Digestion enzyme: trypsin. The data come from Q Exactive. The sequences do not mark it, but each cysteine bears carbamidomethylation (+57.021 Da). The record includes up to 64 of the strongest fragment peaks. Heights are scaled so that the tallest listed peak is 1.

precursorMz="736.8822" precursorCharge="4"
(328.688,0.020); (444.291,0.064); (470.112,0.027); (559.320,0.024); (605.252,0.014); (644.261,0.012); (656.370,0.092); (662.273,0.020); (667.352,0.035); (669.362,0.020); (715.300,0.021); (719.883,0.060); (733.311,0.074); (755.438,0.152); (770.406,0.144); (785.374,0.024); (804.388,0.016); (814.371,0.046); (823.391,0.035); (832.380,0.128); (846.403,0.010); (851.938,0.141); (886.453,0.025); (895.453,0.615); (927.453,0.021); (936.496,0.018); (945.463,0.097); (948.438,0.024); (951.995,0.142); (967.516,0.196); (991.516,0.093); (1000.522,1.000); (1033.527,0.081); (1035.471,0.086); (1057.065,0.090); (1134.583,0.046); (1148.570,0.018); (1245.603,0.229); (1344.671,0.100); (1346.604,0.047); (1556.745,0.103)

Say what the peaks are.
y4: 444.291
y5: 559.320
y6: 656.370
y6++: 328.688
y7: 755.438
y9: 967.516
y12++: 669.362
y13++: 719.883
y14++: 770.406
y15++: 851.938
y16++: 895.453
y17++: 951.995
y18++: 1000.522
y18+++: 667.352
y19++: 1057.065
b6: 605.252
b8: 733.311
b9: 832.380
b10: 945.463
y16-H2O++: 886.453
y18-H2O++: 991.516
b8-H2O: 715.300
b9-H2O: 814.371
b10-H2O: 927.453
a9: 804.388

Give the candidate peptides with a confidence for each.
AVGDFDAGVIPISYTTVRDPDVPDVAVR, very high

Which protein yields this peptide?
Secreted protein containg a cellulose-binding domain and an expansin domain (CMN_00144, A0AAI8ZFS2), residues 244 to 271.

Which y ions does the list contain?
y4, y5, y6, y7, y9, y12, y13, y14, y15, y16, y17, y18 and y19.

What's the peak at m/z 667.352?
m/z 667.352 = y18+++; the last 18 residues (PISYTTVRDPDVPDVAVR), charge 3+.